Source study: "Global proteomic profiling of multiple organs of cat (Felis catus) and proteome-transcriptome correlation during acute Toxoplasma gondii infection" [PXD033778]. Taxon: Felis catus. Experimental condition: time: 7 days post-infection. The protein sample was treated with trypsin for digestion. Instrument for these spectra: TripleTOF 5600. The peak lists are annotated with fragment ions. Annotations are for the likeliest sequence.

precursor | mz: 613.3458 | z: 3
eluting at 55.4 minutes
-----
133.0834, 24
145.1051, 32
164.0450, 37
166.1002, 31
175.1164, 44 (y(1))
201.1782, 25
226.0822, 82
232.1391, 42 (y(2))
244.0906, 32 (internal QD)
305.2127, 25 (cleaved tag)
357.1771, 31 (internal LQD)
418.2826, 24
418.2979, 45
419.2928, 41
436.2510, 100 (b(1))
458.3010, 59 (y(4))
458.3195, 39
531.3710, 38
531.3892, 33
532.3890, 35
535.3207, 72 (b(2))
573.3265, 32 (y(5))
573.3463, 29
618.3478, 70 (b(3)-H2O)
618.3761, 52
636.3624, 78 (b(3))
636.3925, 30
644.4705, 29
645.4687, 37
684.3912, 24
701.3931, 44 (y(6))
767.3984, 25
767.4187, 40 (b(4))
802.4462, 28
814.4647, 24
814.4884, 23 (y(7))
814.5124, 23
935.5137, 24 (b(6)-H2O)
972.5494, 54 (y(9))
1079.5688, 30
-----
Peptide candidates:
1. [iTRAQ8plex]-MVTMVSALQDLIGR: 99%
Modifications: an iTRAQ 8-plex tag on the N-terminus
Chemical formula: C72[13C]7H140N21[15N]O23S2
Intensity explained: 49%
From protein: CDK5 regulatory subunit associated protein 3 (CDK5RAP3, A0ABI8AJ81)
Taxon: Felis catus